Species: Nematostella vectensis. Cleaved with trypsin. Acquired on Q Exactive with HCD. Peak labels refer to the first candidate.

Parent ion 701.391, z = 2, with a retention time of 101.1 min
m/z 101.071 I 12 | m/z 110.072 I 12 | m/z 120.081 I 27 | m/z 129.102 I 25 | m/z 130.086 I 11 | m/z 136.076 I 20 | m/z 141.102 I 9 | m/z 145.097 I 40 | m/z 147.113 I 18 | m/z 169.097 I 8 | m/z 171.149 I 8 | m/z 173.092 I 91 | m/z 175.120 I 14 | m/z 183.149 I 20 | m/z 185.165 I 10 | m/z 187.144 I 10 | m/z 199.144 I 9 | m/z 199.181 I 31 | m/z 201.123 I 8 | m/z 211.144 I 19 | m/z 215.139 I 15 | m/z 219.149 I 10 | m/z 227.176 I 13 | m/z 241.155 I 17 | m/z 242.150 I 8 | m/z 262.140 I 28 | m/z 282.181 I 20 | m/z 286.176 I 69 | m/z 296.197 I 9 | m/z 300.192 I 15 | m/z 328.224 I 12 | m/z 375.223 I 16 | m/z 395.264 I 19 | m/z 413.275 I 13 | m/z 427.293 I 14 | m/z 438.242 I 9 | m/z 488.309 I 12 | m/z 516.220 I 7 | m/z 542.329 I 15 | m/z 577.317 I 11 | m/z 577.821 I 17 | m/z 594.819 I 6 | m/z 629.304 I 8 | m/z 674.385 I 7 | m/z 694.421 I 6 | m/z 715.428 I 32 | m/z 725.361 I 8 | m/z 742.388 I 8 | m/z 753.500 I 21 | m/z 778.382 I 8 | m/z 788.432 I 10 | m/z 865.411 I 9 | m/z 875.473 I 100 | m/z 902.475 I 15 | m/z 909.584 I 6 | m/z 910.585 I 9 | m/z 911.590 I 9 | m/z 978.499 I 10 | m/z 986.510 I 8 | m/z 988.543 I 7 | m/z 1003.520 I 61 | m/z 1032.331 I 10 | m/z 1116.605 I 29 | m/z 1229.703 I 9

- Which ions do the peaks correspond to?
  147.113,y1
262.140,y2
375.223,y3
488.309,y4
674.385,y5
788.432,y6
902.475,y7
1003.520,y8
1116.605,y9
173.092,b2
286.176,b3
129.102,y1-H2O
130.086,y1-NH3
145.097,a2
328.224,LIT internal
516.220,TNNW internal

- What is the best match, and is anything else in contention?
  1. TALITNNWLIDK - 99%

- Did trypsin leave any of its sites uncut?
  None present.

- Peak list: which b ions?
  b2 and b3.

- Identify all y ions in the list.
  y1, y2, y3, y4, y5, y6, y7, y8 and y9.